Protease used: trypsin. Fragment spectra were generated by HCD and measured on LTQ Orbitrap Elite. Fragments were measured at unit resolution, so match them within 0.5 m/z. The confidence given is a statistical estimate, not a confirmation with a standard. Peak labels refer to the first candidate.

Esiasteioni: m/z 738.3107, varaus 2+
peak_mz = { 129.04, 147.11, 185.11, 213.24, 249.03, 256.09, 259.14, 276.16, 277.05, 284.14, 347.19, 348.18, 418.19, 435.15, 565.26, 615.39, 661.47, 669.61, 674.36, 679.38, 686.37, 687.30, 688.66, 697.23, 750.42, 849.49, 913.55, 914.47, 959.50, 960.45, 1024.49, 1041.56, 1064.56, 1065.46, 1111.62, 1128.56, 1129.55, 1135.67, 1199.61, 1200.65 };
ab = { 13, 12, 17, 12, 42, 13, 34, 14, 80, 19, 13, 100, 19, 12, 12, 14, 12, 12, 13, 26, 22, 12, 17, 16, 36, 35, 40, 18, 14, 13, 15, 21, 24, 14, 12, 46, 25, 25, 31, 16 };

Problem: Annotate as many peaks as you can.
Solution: [(147.11, "y1"), (249.03, "a2"), (259.14, "b2-H2O"), (276.16, "y2"), (277.05, "b2"), (347.19, "y3"), (348.18, "b3"), (418.19, "y4 or b4-NH3"), (435.15, "b4"), (565.26, "y5"), (679.38, "y6"), (750.42, "y7"), (913.55, "y8"), (914.47, "y8 isotope"), (1024.49, "y9-NH3"), (1041.56, "y9"), (1111.62, "y10-NH3 or b10-H2O"), (1128.56, "y10"), (1199.61, "y11"), (1200.65, "y11 isotope")]

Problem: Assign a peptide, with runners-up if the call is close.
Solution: M(ox)EASQYANM(ox)AAEK (99%)

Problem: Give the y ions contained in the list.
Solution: y1, y2, y3, y5, y6, y7, y8, y9, y10 and y11.

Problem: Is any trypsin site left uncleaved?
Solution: Missed cleavages: none.